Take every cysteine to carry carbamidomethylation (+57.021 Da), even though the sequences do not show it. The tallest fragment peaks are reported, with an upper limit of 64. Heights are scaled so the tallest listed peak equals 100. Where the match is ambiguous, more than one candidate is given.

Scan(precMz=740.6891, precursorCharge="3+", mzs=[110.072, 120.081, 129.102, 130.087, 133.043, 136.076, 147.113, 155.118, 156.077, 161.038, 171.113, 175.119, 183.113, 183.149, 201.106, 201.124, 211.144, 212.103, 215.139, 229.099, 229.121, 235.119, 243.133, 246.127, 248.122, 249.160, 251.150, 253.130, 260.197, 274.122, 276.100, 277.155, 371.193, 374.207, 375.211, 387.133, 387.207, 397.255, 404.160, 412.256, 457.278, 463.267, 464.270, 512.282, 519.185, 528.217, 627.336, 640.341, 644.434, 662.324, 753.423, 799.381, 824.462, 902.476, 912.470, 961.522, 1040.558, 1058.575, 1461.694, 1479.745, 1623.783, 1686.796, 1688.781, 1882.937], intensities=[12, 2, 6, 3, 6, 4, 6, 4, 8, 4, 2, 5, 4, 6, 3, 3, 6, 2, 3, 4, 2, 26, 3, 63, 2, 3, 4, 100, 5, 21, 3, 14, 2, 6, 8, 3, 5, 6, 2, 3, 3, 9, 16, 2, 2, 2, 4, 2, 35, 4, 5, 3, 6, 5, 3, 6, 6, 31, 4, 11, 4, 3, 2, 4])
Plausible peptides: {"CILEQM[+15.9949]QQDPHALQDHLK": "confident"}
Mods: oxidation on M6
Elemental formula: C93H150N28O31S2
Calculated monoisotopic mass: 2219.0463 Da
Explained intensity: 38%
Precursor neutral mass: 2219.045 Da
Marked peaks: immonium H = 110.072 | y1-H2O = 129.102 | y1-NH3 = 130.087 | a1 = 133.043 | y1 = 147.113 | a2 = 246.127 | y2 = 260.197 | b2 = 274.122 | int. LEQ = 371.193 | b3 = 387.207 | y3 = 397.255 | int. QM[+15.9949]Q = 404.160 | y4 = 512.282 | int. M[+15.9949]QQD = 519.185 | y5 = 640.341 | int. PHALQD = 662.324 | y6 = 753.423 | y7 = 824.462 | y8 = 961.522 | y9-H2O = 1040.558 | y9 = 1058.575 | y14-H2O = 1686.796 | y16-CH4SO = 1882.937

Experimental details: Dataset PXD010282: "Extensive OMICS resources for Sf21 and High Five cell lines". Organisms in this study: Spodoptera frugiperda and Trichoplusia ni. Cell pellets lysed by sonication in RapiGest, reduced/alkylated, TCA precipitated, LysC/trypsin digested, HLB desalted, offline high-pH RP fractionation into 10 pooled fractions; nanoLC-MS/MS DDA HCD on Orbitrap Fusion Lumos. The sample: strain: Sf21; material: cells; extract: tryptic peptides, high pH reversed-phase prefractionated; method: MaxQuant Andromeda peak list, HCD FTMS. Cleavage enzyme: trypsin. Fragment peaks have been charge-reduced to 1+ wherever their charge could be determined.